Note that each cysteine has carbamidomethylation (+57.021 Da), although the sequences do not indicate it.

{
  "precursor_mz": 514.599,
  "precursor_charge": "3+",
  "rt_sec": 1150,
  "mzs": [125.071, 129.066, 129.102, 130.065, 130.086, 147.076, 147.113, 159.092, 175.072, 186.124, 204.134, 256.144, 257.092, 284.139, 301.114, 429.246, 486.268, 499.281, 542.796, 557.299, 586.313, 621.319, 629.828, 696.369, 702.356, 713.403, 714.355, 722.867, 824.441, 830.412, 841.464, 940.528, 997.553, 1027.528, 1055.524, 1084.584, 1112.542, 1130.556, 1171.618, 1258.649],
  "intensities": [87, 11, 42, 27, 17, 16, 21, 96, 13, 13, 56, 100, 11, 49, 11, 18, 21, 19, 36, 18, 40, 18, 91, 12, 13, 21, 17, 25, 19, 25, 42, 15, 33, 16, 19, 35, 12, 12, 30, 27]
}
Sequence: PWSSSGVQRAGPQGK
Probability correct: 99%
Next best: none in contention
Modified residues: none; Molecular formula: C66H104N22O21; Share of listed intensity explained: 80%; Order not fixed by the main ion series: P12-Q13
Peaks accounted for: 256.144 (a2+) | 159.092 (immonium W) | 629.828 (y13++) | 204.134 (y2+) | 284.139 (b2+) | 841.464 (y8+) | 129.102 (y1-H2O+) | 586.313 (y12++) | 542.796 (y11++) | 1084.584 (y11+) | 997.553 (y10+) | 1171.618 (y12+) | 1258.649 (y13+) | 722.867 (y14++) | 486.268 (y5+) | 147.113 (y1+) | 713.403 (y7+) | 499.281 (y10++) | 824.441 (y8-NH3+) | 429.246 (y4+) | 557.299 (y6+) | 621.319 (y13-NH3++) | 130.086 (y1-NH3+) | 714.355 (y14-NH3++) | 147.076 (internal SS-CO) | 940.528 (y9+) | 186.124 (y2-H2O+) | 175.072 (internal SS) | 129.066 (internal AG)

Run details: These are HCD spectra. Sample: chemically synthesised peptides.